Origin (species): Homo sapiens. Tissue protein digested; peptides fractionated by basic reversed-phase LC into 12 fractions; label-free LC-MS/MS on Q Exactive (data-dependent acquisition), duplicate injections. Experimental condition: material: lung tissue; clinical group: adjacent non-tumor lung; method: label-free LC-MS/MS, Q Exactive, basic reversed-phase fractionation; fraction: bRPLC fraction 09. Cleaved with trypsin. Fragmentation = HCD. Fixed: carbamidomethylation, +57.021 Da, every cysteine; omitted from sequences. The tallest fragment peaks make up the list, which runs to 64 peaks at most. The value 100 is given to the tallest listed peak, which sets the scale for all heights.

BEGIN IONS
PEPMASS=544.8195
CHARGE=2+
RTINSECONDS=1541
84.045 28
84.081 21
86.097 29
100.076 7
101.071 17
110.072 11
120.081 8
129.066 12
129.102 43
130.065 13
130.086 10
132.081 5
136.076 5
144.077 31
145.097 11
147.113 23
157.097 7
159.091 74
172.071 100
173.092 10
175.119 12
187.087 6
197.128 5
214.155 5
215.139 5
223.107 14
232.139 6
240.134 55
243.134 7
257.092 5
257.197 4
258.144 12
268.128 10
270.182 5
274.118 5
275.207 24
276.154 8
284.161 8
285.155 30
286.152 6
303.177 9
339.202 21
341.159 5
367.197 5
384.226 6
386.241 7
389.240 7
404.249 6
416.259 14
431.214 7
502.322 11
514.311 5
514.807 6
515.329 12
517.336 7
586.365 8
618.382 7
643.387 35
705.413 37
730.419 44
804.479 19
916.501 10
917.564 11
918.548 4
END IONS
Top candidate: (+43.01)-QLVSTLEKK
Estimated confidence: 0.99
Lower-ranked matches: none
Formula: C47H85N13O16
Calculated mass: 1087.6237 Da
Mass error: +0.7 ppm
Share of listed intensity explained: 48%
Cleavages seen: 8 of 8
Protein: Myosin-14 (MYH14, Q7Z406)
Position in protein: 1458-1466
Ion assignments:
immonium E-H2O 84.045
immonium K-NH3 84.081
immonium L/I 86.097
immonium Q 101.071
y1-H2O 129.102
y1-NH3 130.086
a1 144.077
y1 147.113
b1 172.071
y2-H2O 257.197
b2-NH3 268.128
y2 275.207
b2 285.155
b3-NH3 367.197
b3 384.226
y3-H2O 386.241
y3 404.249
STLE internal 431.214
y4 517.336
y5 618.382
y6 705.413
y7 804.479
y8 917.564